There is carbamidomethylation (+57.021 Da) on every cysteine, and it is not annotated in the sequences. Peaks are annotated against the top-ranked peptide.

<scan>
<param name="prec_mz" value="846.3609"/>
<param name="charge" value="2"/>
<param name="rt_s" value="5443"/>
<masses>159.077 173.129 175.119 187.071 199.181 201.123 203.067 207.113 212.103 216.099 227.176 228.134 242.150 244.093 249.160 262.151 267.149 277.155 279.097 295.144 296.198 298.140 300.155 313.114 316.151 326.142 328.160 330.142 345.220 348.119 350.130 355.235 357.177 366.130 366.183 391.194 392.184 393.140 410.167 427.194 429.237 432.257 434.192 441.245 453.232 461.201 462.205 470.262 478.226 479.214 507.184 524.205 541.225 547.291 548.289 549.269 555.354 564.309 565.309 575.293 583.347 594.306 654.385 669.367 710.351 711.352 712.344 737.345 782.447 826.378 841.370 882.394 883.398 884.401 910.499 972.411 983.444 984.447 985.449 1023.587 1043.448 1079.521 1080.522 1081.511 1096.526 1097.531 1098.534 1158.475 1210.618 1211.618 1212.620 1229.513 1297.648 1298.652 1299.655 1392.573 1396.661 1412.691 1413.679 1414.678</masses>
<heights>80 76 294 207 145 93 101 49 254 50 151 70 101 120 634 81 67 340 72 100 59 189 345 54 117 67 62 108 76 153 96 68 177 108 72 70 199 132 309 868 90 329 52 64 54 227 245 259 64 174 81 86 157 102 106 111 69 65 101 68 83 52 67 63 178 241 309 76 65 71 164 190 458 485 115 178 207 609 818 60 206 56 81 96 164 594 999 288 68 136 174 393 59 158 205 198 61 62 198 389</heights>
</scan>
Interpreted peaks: 175.12 [y1 +R], 262.15 [y2 +S], 391.19 [y3 +E], 478.23 [y4 +S], 841.37 [y7 +EYA], 972.41 [y8 +M], 1043.45 [y9 +A], 1158.48 [y10 +D], 1229.51 [y11 +A], 1392.57 [y12 +Y], 187.07 [b2 +DA], 300.16 [b3 +L], 461.20 [y4-NH3], 159.08 [a2]
What it could be:
#1 DALYADAMEYASESR (confidence 99%)
Chemical formula: C71H106N18O28S
Bond coverage: 11 of 14
From protein: Clathrin heavy chain (100233163, B7XFU6)
Taxon: Bombyx mori
Neutral mass: 1690.707 Da
Stretches of unproven order: D1-A2, E9-A11

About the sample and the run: The origin of the sample is Bombyx mori. Protease for the digest: trypsin. Acquired on Orbitrap Exploris 480 with HCD.